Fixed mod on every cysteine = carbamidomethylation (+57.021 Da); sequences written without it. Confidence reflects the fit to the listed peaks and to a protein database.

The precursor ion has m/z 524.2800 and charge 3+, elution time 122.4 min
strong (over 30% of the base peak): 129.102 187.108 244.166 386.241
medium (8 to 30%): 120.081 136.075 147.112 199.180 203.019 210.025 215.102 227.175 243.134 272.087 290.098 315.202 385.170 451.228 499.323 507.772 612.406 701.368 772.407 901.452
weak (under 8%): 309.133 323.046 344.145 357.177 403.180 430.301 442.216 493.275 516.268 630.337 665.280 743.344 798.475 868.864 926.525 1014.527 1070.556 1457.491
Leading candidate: SDSIIEAGGELLAAPK (99%)
Calculated mass: 1569.8250 Da | Share of listed intensity explained: 40% | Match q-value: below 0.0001 | Species: Caenorhabditis elegans | Residues the ladder does not order: S1-S3, A7-G8, G9-E10
Explained peaks:
- 129.102: y1-H2O
- 147.112: y1
- 244.166: y2
- 272.087: b3-H2O
- 290.098: b3
- 315.202: y3
- 357.177: int(GGEL)
- 385.170: b4-H2O
- 386.241: y4
- 403.180: b4
- 499.323: y5
- 516.268: b5
- 612.406: y6
- 798.475: y8
- 926.525: y10

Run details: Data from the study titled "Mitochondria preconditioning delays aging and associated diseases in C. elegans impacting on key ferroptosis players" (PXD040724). This sample is of Caenorhabditis elegans origin. The study asks whether mild iron depletion, through frataxin silencing or the iron chelator bipyridine, protects C. elegans against hypoxia-, age- and proteotoxicity-induced neuromuscular decline, possibly by counteracting ferroptosis. Proteomics of worm lysates was used to examine the mechanism. Recorded for this sample: material: whole worms; extract: tryptic digest of worm lysate. Proteins were digested with trypsin. Spectrometer: Q Exactive.